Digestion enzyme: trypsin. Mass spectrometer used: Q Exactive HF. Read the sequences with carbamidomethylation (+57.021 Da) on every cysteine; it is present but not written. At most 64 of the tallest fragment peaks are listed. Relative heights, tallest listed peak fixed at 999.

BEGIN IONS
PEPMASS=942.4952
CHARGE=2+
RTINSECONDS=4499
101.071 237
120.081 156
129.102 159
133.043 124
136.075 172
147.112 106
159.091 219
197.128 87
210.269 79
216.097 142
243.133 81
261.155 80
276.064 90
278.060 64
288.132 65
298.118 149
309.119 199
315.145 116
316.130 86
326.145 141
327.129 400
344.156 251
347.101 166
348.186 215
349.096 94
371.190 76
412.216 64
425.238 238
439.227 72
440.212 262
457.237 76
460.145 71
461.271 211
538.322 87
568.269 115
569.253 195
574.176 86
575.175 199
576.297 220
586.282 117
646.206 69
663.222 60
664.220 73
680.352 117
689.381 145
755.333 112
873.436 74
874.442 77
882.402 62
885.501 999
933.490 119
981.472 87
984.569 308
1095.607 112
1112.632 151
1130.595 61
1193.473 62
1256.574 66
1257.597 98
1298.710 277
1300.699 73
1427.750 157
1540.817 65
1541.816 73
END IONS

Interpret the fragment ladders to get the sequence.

The precursor ion at m/z 942.4952 carries charge 2+, so its neutral mass is 1882.976 Da.

The y series is read from the C-terminus and starts from water plus a proton (19.018):
y1 147.112: +128.094 = K
y2 261.155: +114.043 = N
y3 348.186: +87.031 = S
y4 461.271: +113.085 = L/I
y5 576.297: +115.026 = D
y6 689.381: +113.084 = L/I
y8 885.501: +196.120 = a gap (could be P + V, in either order)
y9 984.569: +99.068 = V
y10 1112.632: +128.063 = Q
y11 1298.710: +186.078 = W
y12 1427.750: +129.040 = E
Final y -> MH+: 456.23 = residues not identified by this step

The b series is read from the N-terminus and starts from a proton (1.007):
b2 216.097: +215.090 = a gap (could be N + T, or Q + S, in either order)
b3 344.156: +128.059 = Q
b4 457.237: +113.081 = L/I
b5 586.282: +129.045 = E

That gives [215.090 Da]QLEWQV[196.120 Da]LDLSNK; these steps do not settle the rest. Mass does not tell L from I, so L stands for either.

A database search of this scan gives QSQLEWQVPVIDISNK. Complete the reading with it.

QS accounts for the 215.090 gap (calc. 215.091).
PV accounts for the 196.120 gap (calc. 196.121).
The peptide's calculated mass is 1882.979 Da.

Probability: 99%
Fragment annotation: 147.112 (y1), 261.155 (y2), 348.186 (y3), 461.271 (y4), 576.297 (y5), 689.381 (y6), 885.501 (y8), 984.569 (y9), 1112.632 (y10), 1298.710 (y11), 1427.750 (y12), 216.097 (b2), 344.156 (b3), 457.237 (b4), 586.282 (b5), 129.102 (y1-H2O), 1095.607 (y10-NH3), 326.145 (b3-H2O), 327.129 (b3-NH3), 439.227 (b4-H2O), 440.212 (b4-NH3), 568.269 (b5-H2O), 569.253 (b5-NH3), 755.333 (b6-NH3), 882.402 (b7-H2O), 981.472 (b8-H2O), 101.071 (a1), 933.490 (parent-H2O++), 197.128 (VP internal), 243.133 (LE internal), 288.132 (EW-CO internal), 298.118 (EW-H2O internal), 315.145 (WQ internal), 316.130 (EW internal), 371.190 (QLE internal), 425.238 (PVID internal), 538.322 (PVIDI internal), 159.091 (imm(W))